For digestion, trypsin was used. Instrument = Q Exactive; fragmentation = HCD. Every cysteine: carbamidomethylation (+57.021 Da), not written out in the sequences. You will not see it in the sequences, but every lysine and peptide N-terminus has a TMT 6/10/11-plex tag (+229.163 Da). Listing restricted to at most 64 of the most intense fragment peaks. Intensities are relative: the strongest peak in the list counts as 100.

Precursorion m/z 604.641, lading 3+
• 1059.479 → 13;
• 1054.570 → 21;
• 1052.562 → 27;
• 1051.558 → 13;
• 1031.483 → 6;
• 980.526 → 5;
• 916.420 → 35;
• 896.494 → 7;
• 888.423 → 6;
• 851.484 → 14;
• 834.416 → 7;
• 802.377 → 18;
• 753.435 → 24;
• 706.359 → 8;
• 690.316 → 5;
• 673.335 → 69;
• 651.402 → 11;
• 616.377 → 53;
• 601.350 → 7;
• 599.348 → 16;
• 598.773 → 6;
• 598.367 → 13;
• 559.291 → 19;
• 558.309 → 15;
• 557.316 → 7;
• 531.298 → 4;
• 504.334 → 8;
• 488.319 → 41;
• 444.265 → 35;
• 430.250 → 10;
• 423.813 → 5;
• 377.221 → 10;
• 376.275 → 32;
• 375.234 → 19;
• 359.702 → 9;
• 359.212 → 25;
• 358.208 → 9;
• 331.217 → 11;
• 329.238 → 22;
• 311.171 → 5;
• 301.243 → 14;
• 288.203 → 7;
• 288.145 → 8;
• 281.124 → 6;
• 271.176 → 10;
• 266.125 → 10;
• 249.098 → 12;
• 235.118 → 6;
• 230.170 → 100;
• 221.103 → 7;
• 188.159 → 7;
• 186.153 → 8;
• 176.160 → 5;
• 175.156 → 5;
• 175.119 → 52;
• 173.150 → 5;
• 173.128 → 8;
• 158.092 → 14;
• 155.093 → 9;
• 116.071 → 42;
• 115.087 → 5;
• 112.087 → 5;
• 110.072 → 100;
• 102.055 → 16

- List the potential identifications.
  1. VDNDENE(+14.02)HQLSLR: 90%

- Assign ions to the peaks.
  Imm-E (102.055) | Imm-H (110.072) | Imm-R-NH3 (112.087) | y1-NH3 (158.092) | y1 (175.119) | whole tag (230.170) | int(HQ) (266.125) | y2-NH3 (271.176) | int(E(+14.02)H) (281.124) | y2 (288.203) | a1 (301.243) | b1 (329.238) | y3-NH3 (358.208) | y3 (375.234) | y6++ (377.221) | b2 (444.265) | y4 (488.319) | b3 (558.309) | y5-H2O (598.367) | b8++ (598.773) | y5-NH3 (599.348) | y5 (616.377) | b4 (673.335) | y6 (753.435) | b5 (802.377) | a6 (888.423) | y7 (896.494) | b6 (916.420) | a7 (1031.483) | b7 (1059.479)

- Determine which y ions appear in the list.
  y1, y2, y3, y4, y5, y6 and y7.

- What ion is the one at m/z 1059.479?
  What appears at m/z 1059.479 is b7, namely the first 7 residues (VDNDENE), charge 1+.

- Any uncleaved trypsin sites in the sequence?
  It has none.

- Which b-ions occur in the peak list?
  b1, b2, b3, b4, b5, b6, b7 and b8.